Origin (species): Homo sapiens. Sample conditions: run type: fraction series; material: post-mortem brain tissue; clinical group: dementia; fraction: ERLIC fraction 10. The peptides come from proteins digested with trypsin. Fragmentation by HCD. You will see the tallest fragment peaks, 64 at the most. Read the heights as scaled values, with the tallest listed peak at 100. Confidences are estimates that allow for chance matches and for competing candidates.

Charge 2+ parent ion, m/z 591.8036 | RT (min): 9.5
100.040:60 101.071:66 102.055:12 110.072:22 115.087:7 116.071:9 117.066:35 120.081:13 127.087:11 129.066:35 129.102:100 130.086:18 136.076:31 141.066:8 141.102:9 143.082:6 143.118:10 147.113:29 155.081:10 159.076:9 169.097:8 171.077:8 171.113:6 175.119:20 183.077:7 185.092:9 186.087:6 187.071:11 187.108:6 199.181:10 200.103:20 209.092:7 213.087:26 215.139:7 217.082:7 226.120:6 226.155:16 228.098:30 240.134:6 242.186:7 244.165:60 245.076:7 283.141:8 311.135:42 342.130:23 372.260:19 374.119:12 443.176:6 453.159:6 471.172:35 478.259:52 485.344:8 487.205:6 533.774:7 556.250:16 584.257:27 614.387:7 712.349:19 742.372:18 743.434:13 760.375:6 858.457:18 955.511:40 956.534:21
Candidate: (+42.01)-GQPDEELKPK
Confidence: 0.99
Formula: C51H83N13O19
Theoretical neutral mass: 1181.5928 Da
Mass error: -0.1 ppm
Bonds covered: 9 of 9
Order not fixed by the main ion series: none
Peaks accounted for:
147.113,y(1)
244.165,y(2)
372.260,y(3)
485.344,y(4)
614.387,y(5)
743.434,y(6)
858.457,y(7)
955.511,y(8)
478.259,y(8)^2
100.040,b(1)
228.098,b(2)
129.102,y(1)-H2O
130.086,y(1)-NH3
226.155,y(2)-H2O
533.774,y(9)-NH3^2
200.103,a(2)
342.130,PDE internal
374.119,DEE internal
471.172,PDEE internal
487.205,DEEL internal
584.257,PDEEL internal
712.349,PDEELK internal
101.071,Q immonium
102.055,E immonium